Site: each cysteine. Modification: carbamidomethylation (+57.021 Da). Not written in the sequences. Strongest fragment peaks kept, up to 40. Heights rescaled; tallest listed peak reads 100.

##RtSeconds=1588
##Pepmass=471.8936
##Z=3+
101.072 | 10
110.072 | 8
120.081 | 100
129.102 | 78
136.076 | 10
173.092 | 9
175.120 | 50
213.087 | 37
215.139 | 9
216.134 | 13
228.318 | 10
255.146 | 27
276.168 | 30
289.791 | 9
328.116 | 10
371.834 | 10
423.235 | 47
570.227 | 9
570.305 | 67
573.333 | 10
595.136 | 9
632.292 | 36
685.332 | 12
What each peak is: 120.081 [imm(F)] | 173.092 [internal-TA] | 175.120 [y1] | 213.087 [internal-DP] | 216.134 [b2] | 276.168 [y2] | 328.116 [internal-DPD] | 423.235 [y3] | 570.305 [y4] | 632.292 [b6] | 685.332 [y5]
Hits:
1. SKTAEDPDFFTR, probability 99%
Calculated monoisotopic mass: 1412.6572 Da; Precursor mass error: +1.2 ppm; Explained intensity: 67%; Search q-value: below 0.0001; Organism: Caulobacter vibrioides

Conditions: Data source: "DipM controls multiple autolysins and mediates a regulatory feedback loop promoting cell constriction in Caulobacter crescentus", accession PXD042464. Species of origin: Caulobacter vibrioides. Experimental condition: strain: NA1000 derivative; material: cells; extract: anti-FLAG co-immunoprecipitation after formaldehyde crosslinking. Protein cleavage by trypsin. Instrument: Q Exactive Plus; fragmentation: HCD.